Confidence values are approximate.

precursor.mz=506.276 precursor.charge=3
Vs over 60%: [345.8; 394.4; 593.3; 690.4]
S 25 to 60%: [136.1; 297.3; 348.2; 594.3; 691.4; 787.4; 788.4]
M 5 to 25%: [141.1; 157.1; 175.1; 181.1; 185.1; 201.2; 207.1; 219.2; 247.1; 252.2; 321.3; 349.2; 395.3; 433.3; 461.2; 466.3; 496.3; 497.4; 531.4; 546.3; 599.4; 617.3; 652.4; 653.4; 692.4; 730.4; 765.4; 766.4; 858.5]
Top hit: LAYLPTAPPPFSSR
Estimated confidence: 0.99
Other contenders: none found
Modified residues: none
Molecular formula: C72H109N17O19
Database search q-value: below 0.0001
Protein: Nuclear receptor corepressor 2 (Ncor2, Q9WU42)
Protein positions: 1729-1742
Peaks accounted for: {"immonium Y": 136.1, "a2 or y1-H2O": 157.1, "y1": 175.1, "b2": 185.1, "y5++": 297.3, "y6++": 345.8, "b3": 348.2, "y3": 349.2, "y7++": 394.4, "a4": 433.3, "b4": 461.2, "y4": 496.3, "y5": 593.3, "y5 M+1": 594.3, "y6": 690.4, "y6 M+1": 691.4, "b7": 730.4, "y7": 787.4, "y7 M+1": 788.4, "y8": 858.5}

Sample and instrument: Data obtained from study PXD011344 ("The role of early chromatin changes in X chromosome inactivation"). The biological source of the sample is Mus musculus. The study examines the order of chromatin and transcription changes during X chromosome loss of activity, induced by doxycycline-driven Xist expression in female mouse embryonic stem cells. To find HDAC3 interaction partners, anti-FLAG immunoprecipitations from endogenously 3xFLAG-tagged HDAC3 cells were compared with untagged parental cells by label-free mass spectrometry, in five replicates each. Sample conditions: strain: TX1072 female embryonic stem cell line or derived clone; material: embryonic stem cell nuclear extract; extract: anti-FLAG immunoprecipitation, on-bead digest. The peptides result from digestion with trypsin. The peptide ions were fragmented by HCD; the mass spectrometer was Orbitrap Fusion. Fragment m/z values are accurate only to about 0.5.